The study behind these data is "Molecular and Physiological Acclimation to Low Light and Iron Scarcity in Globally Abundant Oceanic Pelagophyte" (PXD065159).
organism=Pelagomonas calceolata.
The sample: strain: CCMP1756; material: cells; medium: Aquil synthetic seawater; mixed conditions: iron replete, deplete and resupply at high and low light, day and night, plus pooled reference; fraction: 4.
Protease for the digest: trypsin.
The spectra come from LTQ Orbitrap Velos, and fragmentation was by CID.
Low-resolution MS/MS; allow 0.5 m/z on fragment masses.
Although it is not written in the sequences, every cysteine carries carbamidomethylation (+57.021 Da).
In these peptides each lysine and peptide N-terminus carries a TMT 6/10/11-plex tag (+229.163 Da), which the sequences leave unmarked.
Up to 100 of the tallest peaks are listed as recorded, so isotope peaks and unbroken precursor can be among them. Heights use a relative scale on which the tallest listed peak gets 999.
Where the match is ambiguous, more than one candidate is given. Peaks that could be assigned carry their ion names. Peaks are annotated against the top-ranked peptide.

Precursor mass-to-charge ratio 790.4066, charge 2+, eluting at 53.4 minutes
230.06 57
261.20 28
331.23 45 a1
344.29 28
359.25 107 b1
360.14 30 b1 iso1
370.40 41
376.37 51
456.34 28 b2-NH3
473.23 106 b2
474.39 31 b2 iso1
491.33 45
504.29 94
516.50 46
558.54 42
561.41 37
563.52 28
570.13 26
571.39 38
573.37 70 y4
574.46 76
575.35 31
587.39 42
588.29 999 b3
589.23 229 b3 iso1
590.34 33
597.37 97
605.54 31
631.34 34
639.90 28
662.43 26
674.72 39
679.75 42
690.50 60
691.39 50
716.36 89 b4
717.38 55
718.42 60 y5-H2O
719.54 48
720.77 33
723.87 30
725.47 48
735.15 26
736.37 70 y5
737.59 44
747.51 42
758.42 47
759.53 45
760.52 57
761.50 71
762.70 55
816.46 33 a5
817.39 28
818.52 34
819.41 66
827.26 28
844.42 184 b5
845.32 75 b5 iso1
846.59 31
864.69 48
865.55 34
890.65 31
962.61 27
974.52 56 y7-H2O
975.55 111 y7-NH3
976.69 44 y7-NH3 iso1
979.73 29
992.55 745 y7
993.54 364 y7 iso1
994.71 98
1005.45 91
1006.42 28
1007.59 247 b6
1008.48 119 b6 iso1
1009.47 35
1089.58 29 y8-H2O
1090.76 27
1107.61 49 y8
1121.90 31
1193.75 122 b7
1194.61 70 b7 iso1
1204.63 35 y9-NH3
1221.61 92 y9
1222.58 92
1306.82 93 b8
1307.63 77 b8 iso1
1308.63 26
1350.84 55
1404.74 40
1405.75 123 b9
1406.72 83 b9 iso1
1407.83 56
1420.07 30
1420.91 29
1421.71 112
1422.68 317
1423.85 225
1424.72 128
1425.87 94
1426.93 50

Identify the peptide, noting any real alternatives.
ENDQQYWIVR, probability 0.99